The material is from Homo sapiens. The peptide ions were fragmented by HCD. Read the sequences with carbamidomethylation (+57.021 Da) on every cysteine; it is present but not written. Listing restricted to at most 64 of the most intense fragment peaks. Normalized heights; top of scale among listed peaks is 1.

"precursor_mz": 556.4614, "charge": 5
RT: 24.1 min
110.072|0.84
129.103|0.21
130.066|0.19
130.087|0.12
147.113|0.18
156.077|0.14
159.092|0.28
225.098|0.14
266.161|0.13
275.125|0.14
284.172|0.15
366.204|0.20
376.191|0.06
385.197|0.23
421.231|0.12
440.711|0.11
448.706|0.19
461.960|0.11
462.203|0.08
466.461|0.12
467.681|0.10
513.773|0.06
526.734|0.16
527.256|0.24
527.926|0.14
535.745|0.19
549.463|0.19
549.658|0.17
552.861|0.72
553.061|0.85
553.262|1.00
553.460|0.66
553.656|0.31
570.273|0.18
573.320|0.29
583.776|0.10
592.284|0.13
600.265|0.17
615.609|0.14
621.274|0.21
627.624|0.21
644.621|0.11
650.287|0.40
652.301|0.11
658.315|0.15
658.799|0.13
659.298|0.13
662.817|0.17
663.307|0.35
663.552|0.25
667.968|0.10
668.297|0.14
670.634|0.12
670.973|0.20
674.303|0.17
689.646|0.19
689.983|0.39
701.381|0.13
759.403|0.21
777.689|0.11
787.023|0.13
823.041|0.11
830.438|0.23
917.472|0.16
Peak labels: H immonium (110.072) | y1-H2O (129.103) | y1-NH3 (130.087) | y1 (147.113) | W immonium (159.092) | int(SH) (225.098) | y2-H2O (266.161) | int(HH) (275.125) | y2 (284.172) | y7^2+ (385.197) | y3 (421.231) | y8-H2O^2+ (440.711) | y10-H2O^2+ (526.734) | b13^3+ (527.256) | y10^2+ (535.745) | prec-H2O^5+ (552.861) | prec-NH3^5+ (553.061) | prec-NH3^5+ M+1 (553.262) | prec-NH3^5+ M+2 (553.460) | prec-NH3^5+ M+3 (553.656) | b14^3+ (570.273) | b5 (573.320) | b10-NH3^2+ (583.776) | b10^2+ (592.284) | y11^2+ (600.265) | y16^3+ (621.274) | b16^3+ (627.624) | y17^3+ (650.287) | b17^3+ (670.634) | b17^3+ M+1 (670.973) | b18^3+ (689.646) | b18^3+ M+1 (689.983) | b6 (759.403) | b7 (830.438) | b8 (917.472)
Sequence: MARLTWASHEKMHEGDEGPGHHHK 99%
Modifications: none; Molecular formula: C118H176N40O35S2; Theoretical neutral mass: 2777.2663 Da; Precursor error: +1.5 ppm; Share of listed intensity explained: 70%; Bonds covered: 13 of 23; From protein: Protein S100-A9 (S100A9, P06702); Organism: Homo sapiens; Observed mass: 2777.271 Da; Residues whose order the peaks leave open: M1-T5, H9-E10, K11-H13, G15-D16, P19-H21